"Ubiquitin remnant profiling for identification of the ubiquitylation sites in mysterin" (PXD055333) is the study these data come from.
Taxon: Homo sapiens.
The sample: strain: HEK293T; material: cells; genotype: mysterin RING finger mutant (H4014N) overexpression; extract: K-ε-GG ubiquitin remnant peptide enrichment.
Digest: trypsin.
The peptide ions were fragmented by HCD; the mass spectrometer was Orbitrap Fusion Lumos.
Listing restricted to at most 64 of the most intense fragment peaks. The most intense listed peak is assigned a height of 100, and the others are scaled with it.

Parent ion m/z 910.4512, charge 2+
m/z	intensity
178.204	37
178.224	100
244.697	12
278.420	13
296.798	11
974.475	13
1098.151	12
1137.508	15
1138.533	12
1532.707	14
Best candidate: LQEAQLYK(gg)EEGNQR
Probability: 60%
Observed mass: 1818.888 Da
Marked peaks: 974.475 [y7] | 1137.508 [y8]